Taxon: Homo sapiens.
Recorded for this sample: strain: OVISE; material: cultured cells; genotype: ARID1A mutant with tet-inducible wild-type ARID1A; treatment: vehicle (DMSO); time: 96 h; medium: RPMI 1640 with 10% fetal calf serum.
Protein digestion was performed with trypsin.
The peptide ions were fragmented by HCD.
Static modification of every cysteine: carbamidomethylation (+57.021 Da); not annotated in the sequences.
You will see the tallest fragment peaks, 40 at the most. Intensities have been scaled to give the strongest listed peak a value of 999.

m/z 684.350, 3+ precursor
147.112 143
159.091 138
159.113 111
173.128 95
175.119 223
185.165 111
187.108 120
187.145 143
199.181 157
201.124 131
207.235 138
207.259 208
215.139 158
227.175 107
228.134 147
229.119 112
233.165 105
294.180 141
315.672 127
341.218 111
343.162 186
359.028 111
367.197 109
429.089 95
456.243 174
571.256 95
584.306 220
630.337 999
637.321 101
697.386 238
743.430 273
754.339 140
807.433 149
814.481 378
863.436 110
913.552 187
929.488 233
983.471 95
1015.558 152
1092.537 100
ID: (ac)-LTQAQIFDYGEIPNFPR
Probability correct: 99%
Other candidates: none found
PTMs: acetylation on the N-terminus; Intensity explained: 39%; Protein match: Purine nucleoside phosphorylase (PNP, P00491); Position in protein: 42-58
Fragment assignments: y1 at 175.119 | y5 2+ at 315.672 | b3-H2O at 367.197 | b4 at 456.243 | b5 at 584.306 | y5 at 630.337 | b6 at 697.386 | y6 at 743.430 | y8 at 929.488 | y9 at 1092.537